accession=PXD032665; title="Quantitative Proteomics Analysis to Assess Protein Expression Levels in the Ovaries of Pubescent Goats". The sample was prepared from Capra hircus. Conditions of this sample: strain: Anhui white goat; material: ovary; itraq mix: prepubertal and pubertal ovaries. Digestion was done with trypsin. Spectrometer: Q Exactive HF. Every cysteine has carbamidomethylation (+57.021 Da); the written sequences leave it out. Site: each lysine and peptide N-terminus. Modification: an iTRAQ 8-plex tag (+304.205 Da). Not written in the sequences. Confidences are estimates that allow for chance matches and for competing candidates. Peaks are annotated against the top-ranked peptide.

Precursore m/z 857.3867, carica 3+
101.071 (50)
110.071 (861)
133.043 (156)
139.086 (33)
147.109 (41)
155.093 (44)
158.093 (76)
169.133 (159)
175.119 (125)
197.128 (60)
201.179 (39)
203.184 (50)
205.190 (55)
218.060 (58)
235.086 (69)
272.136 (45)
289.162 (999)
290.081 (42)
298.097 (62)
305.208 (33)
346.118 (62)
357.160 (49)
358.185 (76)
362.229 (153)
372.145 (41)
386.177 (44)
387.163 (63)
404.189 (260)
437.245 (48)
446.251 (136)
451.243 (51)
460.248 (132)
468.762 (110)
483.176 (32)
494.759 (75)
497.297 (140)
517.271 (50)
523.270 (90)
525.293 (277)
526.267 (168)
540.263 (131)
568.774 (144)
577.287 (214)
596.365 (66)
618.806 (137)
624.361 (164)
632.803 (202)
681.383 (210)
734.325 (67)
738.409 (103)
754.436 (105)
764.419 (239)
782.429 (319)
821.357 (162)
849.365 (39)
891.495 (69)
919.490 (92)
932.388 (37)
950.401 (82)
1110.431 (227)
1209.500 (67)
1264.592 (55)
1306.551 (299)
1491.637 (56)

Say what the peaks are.
* 175.119 = y1 +R
* 289.162 = y3 +GG
* 404.189 = y4 +N(+0.98)
* 517.271 = y5 +L
* 734.325 = y7 +GC
* 821.357 = y8 +S
* 950.401 = y9 +E
* 1110.431 = y10 +C
* 1209.500 = y11 +V
* 1306.551 = y12 +P
* 1491.637 = y14 +GQ
* 362.229 = b1 +G
* 525.293 = b2 +Y
* 624.361 = b3 +V
* 681.383 = b4 +G
* 782.429 = b5 +T
* 919.490 = b6 +H
* 460.248 = b6^2
* 540.263 = b7^2 +C
* 568.774 = b8^2 +G
* 1264.592 = b9 +Q
* 632.803 = b9^2
* 158.093 = y1-NH3
* 272.136 = y3-NH3
* 386.177 = y4-H2O
* 387.163 = y4-NH3
* 932.388 = y9-H2O
* 764.419 = b5-H2O
* 451.243 = b6-H2O^2
* 497.297 = a2
* 596.365 = a3
* 754.436 = a5
* 891.495 = a6
* 169.133 = int(PV-CO)
* 197.128 = int(PV)
* 218.060 = int(CG)
* 290.081 = int(CE)
* 298.097 = int(HC)
* 346.118 = int(CGQ)
* 357.160 = int(PVC)
* 483.176 = int(HCGQ)
* 101.071 = immonium Q
* 110.071 = immonium H
* 133.043 = immonium C(cam)

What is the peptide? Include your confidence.
* GYVGTHCGQPVCESGCLN(+0.98)GGR (0.99)

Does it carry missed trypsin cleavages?
No, none.

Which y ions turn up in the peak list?
y1, y3, y4, y5, y7, y8, y9, y10, y11, y12 and y14.

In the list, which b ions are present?
b1, b2, b3, b4, b5, b6, b7, b8 and b9.